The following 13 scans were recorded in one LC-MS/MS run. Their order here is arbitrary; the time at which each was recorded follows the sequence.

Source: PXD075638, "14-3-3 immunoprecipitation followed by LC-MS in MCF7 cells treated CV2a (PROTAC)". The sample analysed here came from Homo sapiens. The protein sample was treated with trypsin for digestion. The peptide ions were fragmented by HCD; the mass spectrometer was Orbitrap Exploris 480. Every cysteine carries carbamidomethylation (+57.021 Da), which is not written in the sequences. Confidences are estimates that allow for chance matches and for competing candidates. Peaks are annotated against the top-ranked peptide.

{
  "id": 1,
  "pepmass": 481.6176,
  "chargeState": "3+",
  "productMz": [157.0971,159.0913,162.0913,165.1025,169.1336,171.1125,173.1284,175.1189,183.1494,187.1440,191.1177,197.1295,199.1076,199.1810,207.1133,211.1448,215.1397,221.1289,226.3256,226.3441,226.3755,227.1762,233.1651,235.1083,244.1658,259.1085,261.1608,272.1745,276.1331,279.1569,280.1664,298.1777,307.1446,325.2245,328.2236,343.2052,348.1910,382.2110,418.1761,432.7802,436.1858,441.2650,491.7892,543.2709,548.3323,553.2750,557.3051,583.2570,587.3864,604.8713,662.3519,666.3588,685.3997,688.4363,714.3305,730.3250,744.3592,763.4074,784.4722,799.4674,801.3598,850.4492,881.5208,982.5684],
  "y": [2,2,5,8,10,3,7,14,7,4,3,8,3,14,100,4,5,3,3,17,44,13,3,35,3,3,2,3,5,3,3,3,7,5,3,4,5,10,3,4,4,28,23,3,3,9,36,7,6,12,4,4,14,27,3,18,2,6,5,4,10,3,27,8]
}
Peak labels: 169.1336 = PV-CO internal; 171.1125 = AV internal; 175.1189 = y1; 187.1440 = IT-CO internal; 197.1295 = PV internal; 199.1076 = TP internal; 199.1810 = LI-CO internal; 207.1133 = a2; 215.1397 = IT internal; 227.1762 = LI internal; 233.1651 = FL-CO internal; 235.1083 = b2; 261.1608 = FL internal; 279.1569 = y5++; 280.1664 = TPV-H2O internal; 298.1777 = TPV internal; 325.2245 = PVK internal; 328.2236 = LIT internal; 343.2052 = y6++; 348.1910 = b3; 441.2650 = y8++; 491.7892 = y9++; 548.3323 = y10++; 557.3051 = y5; 604.8713 = y11++; 685.3997 = y6; 784.4722 = y7; 881.5208 = y8; 982.5684 = y9
Sequence: SFLITPVKPAVDR (high, 99%)
Elution time: 43.9 minutes

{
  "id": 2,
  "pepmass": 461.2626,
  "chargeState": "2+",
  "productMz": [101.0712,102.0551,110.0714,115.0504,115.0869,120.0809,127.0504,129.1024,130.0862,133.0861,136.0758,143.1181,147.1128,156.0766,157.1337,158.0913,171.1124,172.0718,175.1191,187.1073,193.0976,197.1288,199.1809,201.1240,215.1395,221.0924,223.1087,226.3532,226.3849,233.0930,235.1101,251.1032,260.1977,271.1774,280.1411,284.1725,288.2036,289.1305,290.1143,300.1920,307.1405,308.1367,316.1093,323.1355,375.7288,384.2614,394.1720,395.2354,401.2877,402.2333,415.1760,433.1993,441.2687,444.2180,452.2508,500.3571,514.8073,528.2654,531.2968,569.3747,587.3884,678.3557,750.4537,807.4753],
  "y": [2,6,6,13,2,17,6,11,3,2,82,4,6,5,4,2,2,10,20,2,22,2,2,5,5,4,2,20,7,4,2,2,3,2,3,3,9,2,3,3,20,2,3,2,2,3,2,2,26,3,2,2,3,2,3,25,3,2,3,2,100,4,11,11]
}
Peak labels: 115.0504 = b2; 136.0758 = immonium Y; 158.0913 = y1-NH3; 172.0718 = b3; 175.1191 = y1; 187.1073 = SV internal; 193.0976 = GY-CO internal; 221.0924 = GY internal; 223.1087 = YS-CO internal; 233.0930 = YS-H2O internal; 251.1032 = YS internal; 271.1774 = y2-NH3; 288.2036 = y2; 300.1920 = SVL internal; 375.7288 = y6++; 384.2614 = y3-NH3; 395.2354 = y7-H2O++; 401.2877 = y3; 500.3571 = y4; 569.3747 = y5-H2O; 587.3884 = y5; 750.4537 = y6; 807.4753 = y7
Sequence: GGGYSVLIR (high, 99%)
Elution time: 37.4 minutes

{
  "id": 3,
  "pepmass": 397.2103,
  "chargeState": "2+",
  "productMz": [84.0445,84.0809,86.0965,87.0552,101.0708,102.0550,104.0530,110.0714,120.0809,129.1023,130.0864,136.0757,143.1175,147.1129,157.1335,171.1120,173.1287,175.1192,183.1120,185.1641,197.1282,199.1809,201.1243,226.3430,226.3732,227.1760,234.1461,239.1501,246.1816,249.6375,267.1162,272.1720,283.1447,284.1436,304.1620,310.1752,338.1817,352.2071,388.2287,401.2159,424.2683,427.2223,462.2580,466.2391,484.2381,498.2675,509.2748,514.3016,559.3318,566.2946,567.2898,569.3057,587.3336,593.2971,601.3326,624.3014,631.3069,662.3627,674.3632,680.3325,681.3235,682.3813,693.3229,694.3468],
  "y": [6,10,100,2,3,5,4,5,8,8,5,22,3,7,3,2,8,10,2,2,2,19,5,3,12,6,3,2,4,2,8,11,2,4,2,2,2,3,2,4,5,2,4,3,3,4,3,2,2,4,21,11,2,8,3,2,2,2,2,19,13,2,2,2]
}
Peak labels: 84.0445 = immonium E-H2O; 84.0809 = immonium K-NH3; 86.0965 = immonium L/I; 102.0550 = immonium E; 104.0530 = immonium M; 129.1023 = y1-H2O; 130.0864 = y1-NH3; 147.1129 = y1; 173.1287 = a2; 183.1120 = b2-H2O; 201.1243 = b2; 246.1816 = y2; 462.2580 = y4; 593.2971 = y5; 680.3325 = y6
Sequence: LSMSEVK (fairly high, 95%)
Probable second peptide in the scan: VRPAYSLEPR/3 at m/z 396.56, with 175.1192 = y1; 272.1720 = y2; 401.2159 = y3; 424.2683 = b4; 514.3016 = y4; 587.3336 = b5; 601.3326 = y5; 674.3632 = b6
Elution time: 21.9 minutes

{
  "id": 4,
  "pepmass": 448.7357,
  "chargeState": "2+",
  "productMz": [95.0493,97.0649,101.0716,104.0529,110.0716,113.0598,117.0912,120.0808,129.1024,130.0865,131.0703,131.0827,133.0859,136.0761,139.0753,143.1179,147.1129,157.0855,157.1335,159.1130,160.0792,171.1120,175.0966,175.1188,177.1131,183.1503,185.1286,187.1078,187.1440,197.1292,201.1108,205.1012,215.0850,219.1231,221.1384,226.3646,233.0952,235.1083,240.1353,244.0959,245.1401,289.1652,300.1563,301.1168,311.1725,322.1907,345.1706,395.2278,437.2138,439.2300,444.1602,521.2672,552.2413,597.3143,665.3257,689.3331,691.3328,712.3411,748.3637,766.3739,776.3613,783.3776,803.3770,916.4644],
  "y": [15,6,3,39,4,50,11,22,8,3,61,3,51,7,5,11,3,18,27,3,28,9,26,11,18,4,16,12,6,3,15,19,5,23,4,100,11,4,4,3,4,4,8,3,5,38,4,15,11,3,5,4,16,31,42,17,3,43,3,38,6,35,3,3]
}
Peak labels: 120.0808 = immonium F; 157.1335 = a2; 175.1188 = y1; 185.1286 = b2; 300.1563 = b3; 597.3143 = y5; 712.3411 = y6; 783.3776 = y7
Sequence: IADFGFAR (fairly high, 95%)
Elution time: 46.2 minutes

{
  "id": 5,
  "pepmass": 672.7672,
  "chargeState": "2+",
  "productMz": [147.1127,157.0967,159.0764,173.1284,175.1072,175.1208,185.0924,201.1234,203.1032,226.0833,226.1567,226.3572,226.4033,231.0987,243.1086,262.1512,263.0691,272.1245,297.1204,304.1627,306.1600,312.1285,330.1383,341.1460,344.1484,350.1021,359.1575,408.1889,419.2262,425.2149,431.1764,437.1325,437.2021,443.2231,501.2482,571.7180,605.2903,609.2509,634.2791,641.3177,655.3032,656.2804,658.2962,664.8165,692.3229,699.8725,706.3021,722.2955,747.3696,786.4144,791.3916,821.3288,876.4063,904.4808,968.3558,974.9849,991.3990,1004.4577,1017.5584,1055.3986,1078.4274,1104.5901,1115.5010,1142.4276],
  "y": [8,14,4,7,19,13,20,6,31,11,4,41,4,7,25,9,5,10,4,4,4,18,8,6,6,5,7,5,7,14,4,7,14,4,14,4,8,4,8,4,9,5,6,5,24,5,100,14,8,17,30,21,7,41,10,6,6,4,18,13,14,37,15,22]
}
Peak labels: 175.1072 = a2; 175.1208 = y1; 185.0924 = b2-H2O; 203.1032 = b2; 272.1245 = b3-H2O; 306.1600 = y2; 350.1021 = SM(ox)D internal; 359.1575 = b4-H2O; 437.1325 = SSM(ox)D internal; 437.2021 = y3; 571.7180 = y10++; 609.2509 = y5; 706.3021 = y6; 821.3288 = y7; 991.3990 = y9-CH4SO; 1055.3986 = y9; 1078.4274 = y10-CH4SO; 1142.4276 = y10
Sequence: TTSSM(ox)DPGDMMR (high, 99%)
Elution time: 25.0 minutes

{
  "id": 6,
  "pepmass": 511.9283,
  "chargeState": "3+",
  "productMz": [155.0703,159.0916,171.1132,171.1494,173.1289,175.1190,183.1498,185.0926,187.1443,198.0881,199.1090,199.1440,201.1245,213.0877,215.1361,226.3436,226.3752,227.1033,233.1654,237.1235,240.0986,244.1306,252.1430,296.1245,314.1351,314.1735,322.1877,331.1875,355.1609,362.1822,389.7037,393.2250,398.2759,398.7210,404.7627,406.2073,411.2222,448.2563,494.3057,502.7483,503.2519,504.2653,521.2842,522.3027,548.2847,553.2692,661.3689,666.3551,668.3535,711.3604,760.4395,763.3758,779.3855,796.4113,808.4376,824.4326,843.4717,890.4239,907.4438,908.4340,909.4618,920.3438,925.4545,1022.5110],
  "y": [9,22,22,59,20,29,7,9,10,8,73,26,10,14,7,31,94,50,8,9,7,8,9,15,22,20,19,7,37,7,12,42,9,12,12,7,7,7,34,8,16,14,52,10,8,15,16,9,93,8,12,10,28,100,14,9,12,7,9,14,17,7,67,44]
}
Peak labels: 171.1132 = PT-CO internal; 171.1494 = a2; 175.1190 = y1; 185.0926 = DP-CO internal; 199.1090 = PT internal; 199.1440 = b2; 213.0877 = DP internal; 227.1033 = PE internal; 296.1245 = DPT-H2O internal; 314.1351 = DPT internal; 314.1735 = b3; 322.1877 = y2; 355.1609 = PEQ internal; 393.2250 = y3; 411.2222 = b4; 502.7483 = y8-H2O++; 521.2842 = y4; 668.3535 = y5; 779.3855 = y6-NH3; 796.4113 = y6; 907.4438 = y7-H2O; 908.4340 = y7-NH3; 925.4545 = y7; 1022.5110 = y8
Sequence: VVDPTPEQFQAFR (high, 99%)
Elution time: 53.1 minutes

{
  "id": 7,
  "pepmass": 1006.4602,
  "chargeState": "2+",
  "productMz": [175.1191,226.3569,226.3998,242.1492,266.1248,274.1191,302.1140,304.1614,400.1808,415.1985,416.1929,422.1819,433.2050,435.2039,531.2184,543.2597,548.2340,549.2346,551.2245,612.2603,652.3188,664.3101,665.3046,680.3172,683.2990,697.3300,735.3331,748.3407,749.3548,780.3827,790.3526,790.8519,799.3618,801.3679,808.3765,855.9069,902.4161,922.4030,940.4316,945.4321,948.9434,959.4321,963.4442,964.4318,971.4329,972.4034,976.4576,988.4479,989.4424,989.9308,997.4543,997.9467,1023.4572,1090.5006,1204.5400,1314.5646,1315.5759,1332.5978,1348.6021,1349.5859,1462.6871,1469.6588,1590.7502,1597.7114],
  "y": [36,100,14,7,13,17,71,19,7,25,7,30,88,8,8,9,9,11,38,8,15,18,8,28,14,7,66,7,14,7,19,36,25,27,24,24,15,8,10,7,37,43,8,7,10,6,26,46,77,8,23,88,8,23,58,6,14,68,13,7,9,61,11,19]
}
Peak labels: 175.1191 = y1; 242.1492 = IQ internal; 266.1248 = QH internal; 274.1191 = a2; 302.1140 = b2; 415.1985 = b3; 422.1819 = y3; 543.2597 = b4; 551.2245 = y4; 652.3188 = a5; 664.3101 = y5; 680.3172 = b5; 735.3331 = y12++; 780.3827 = a6; 790.8519 = y13-NH3++; 799.3618 = y13++; 801.3679 = y6; 808.3765 = b6; 855.9069 = y14++; 902.4161 = y7; 940.4316 = y15-NH3++; 948.9434 = y15++; 971.4329 = y8-H2O; 989.4424 = y8; 997.4543 = parent-H2O++; 997.9467 = parent-NH3++; 1023.4572 = b8; 1090.5006 = y9; 1204.5400 = y10; 1315.5759 = y11-NH3; 1332.5978 = y11; 1348.6021 = b11; 1469.6588 = y12; 1597.7114 = y13
Sequence: DWIQHQNTSTHIESCR (high, 99%)
Elution time: 24.3 minutes

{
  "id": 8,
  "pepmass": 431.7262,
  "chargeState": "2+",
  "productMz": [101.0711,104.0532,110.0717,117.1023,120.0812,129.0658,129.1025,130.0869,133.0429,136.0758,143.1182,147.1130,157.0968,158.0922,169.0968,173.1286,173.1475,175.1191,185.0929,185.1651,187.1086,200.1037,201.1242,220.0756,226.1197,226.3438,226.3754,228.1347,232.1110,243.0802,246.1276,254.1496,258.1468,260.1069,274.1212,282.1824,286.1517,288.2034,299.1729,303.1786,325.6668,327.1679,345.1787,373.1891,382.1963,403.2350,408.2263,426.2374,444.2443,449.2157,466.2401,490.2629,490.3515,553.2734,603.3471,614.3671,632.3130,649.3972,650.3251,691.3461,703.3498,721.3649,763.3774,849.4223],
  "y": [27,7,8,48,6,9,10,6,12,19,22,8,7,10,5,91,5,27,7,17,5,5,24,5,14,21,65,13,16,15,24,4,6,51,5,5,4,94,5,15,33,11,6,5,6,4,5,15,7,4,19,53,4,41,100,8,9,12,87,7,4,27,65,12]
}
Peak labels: 133.0429 = immonium C(cam); 158.0922 = y1-NH3; 175.1191 = y1; 232.1110 = a2; 260.1069 = b2; 288.2034 = y2; 373.1891 = b3; 382.1963 = y6++; 403.2350 = y3; 490.2629 = y4; 603.3471 = y5; 763.3774 = y6
Sequence: VCISDLR (high, 98%)
Elution time: 32.0 minutes

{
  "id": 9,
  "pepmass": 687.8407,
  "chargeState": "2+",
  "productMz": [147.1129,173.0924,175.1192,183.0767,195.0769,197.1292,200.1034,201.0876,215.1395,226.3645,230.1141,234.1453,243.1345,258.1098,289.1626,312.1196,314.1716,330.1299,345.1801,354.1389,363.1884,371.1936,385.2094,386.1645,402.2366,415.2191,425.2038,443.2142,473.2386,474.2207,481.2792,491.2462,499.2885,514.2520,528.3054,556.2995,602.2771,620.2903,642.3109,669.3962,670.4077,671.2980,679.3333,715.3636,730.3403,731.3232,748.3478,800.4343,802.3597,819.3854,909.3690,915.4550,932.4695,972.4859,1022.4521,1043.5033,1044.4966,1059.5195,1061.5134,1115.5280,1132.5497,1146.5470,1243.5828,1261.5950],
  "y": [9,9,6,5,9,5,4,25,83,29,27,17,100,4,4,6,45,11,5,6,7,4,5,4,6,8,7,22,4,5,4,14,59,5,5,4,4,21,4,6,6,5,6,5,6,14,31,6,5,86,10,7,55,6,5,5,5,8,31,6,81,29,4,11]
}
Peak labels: 147.1129 = y1; 173.0924 = EA-CO internal; 183.0767 = EA-H2O internal; 200.1034 = AQ internal; 201.0876 = EA internal; 215.1395 = a2; 230.1141 = QE-CO internal; 234.1453 = y2; 243.1345 = b2; 258.1098 = QE internal; 312.1196 = EAE-H2O internal; 314.1716 = b3; 330.1299 = EAE internal; 345.1801 = y3-H2O; 363.1884 = y3; 385.2094 = AELA internal; 386.1645 = QEQ internal; 415.2191 = a4; 425.2038 = b4-H2O; 443.2142 = b4; 473.2386 = y4-H2O; 474.2207 = y4-NH3; 491.2462 = y4; 528.3054 = a5; 556.2995 = b5; 602.2771 = y5-H2O; 620.2903 = y5; 679.3333 = parent-NH3++; 730.3403 = y6-H2O; 731.3232 = y6-NH3; 748.3478 = y6; 802.3597 = y7-NH3; 819.3854 = y7; 932.4695 = y8; 1043.5033 = y9-H2O; 1061.5134 = y9; 1115.5280 = y10-NH3; 1132.5497 = y10; 1243.5828 = y11-H2O; 1261.5950 = y11
Sequence: LEAELAQEQESK (high, 99%)
Elution time: 24.9 minutes

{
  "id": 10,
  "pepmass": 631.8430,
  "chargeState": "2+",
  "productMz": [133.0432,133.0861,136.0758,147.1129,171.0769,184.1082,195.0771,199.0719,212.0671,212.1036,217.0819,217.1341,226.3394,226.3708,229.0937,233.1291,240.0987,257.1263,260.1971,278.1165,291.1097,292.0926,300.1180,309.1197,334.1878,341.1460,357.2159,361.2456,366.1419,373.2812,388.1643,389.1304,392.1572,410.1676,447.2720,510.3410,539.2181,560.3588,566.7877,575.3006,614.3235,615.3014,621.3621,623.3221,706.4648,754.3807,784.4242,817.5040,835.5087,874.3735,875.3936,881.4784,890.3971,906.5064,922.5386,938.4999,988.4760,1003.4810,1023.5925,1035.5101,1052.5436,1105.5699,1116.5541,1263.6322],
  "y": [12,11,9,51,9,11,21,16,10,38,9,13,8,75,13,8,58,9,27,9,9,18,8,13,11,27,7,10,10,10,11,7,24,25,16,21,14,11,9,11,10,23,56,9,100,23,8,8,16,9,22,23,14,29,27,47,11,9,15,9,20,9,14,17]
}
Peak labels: 147.1129 = y1; 212.1036 = a2; 240.0987 = b2; 260.1971 = y2; 334.1878 = PVH internal; 341.1460 = b3; 373.2812 = y3; 410.1676 = b4-H2O; 447.2720 = PVHI internal; 510.3410 = y4; 539.2181 = b5-H2O; 560.3588 = PVHIL internal; 623.3221 = parent-NH3++; 706.4648 = y6; 817.5040 = y7-H2O; 835.5087 = y7; 890.3971 = b8; 922.5386 = y8; 1003.4810 = b9; 1023.5925 = y9; 1116.5541 = b10
Sequence: (pyro)-QQTSEPVHILK (high, 99%)
Probable second peptide in the scan: NPNGPYPYTLK/2 at m/z 632.32, with 361.2456 = y3; 621.3621 = y5; 784.4242 = y6; 881.4784 = y7; 938.4999 = y8; 1052.5436 = y9
Elution time: 36.0 minutes

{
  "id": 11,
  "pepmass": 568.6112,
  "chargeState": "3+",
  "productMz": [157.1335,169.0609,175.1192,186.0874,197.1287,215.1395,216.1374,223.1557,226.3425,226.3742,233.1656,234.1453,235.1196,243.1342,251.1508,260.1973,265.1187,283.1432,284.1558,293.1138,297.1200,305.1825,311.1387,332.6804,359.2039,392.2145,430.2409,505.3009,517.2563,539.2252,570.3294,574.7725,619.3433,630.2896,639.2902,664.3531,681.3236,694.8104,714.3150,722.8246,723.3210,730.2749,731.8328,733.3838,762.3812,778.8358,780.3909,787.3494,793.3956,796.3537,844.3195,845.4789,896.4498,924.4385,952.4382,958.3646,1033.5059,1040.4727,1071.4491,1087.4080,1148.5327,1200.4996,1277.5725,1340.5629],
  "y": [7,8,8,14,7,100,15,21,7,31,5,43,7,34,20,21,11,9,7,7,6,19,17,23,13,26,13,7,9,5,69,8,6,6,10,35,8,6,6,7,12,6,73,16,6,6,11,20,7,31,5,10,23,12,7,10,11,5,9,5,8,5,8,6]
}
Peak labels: 175.1192 = y1; 223.1557 = a2; 251.1508 = b2; 284.1558 = y5++; 332.6804 = y6++; 359.2039 = y3; 430.2409 = y4; 664.3531 = y6; 681.3236 = b6; 762.3812 = b7-H2O; 780.3909 = b7; 793.3956 = y7; 924.4385 = y8; 1040.4727 = b9
Sequence: HLLDDSVMEPHAPSR (high, 99%)
Elution time: 33.6 minutes

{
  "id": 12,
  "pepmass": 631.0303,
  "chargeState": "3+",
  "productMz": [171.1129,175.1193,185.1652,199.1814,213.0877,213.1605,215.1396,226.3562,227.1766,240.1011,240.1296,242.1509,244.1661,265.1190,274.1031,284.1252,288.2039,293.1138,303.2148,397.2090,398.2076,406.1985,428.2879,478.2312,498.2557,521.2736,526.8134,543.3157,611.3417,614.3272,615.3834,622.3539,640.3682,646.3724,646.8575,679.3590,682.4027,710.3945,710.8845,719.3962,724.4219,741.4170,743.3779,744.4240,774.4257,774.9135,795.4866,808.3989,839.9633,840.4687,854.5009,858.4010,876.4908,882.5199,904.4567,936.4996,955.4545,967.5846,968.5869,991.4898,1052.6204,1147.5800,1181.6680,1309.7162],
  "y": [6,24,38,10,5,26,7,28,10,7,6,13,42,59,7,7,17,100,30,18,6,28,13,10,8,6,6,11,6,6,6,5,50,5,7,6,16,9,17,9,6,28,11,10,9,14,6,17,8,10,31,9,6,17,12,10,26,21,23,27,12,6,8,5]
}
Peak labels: 175.1193 = y1; 185.1652 = a2; 213.1605 = b2; 288.2039 = y2; 526.8134 = y10++; 646.8575 = y12-NH3++; 682.4027 = y6; 710.3945 = y13-H2O++; 710.8845 = y13-NH3++; 719.3962 = y13++; 774.4257 = y14-H2O++; 774.9135 = y14-NH3++; 795.4866 = y7; 839.9633 = y15++; 840.4687 = y15++ M+1; 882.5199 = y8; 1052.6204 = y10; 1181.6680 = y11; 1309.7162 = y12
Sequence: LVLQQQEGLSLGHSILR (high, 99%)
Elution time: 53.8 minutes

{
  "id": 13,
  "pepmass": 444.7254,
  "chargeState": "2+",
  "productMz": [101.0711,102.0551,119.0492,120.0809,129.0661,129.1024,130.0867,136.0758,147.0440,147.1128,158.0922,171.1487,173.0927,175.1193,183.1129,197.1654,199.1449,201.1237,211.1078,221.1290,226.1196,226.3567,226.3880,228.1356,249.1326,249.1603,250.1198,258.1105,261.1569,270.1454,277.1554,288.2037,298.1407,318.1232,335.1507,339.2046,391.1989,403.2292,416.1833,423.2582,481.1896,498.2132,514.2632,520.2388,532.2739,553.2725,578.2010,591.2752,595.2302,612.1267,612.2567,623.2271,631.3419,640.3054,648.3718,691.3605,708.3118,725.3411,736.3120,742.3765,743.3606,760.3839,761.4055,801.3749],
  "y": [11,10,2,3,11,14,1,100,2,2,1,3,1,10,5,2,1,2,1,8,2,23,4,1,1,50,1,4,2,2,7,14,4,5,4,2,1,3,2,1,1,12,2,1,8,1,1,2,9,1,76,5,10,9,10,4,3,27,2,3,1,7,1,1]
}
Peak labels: 101.0711 = a2; 102.0551 = immonium E; 129.0661 = b2; 158.0922 = y1-NH3; 175.1193 = y1; 258.1105 = b3; 288.2037 = y2; 403.2292 = y3; 514.2632 = y4-H2O; 532.2739 = y4; 631.3419 = y5; 742.3765 = y6-H2O; 743.3606 = y6-NH3; 760.3839 = y6
Sequence: GAEVEDLR (high, 99%)
Elution time: 20.8 minutes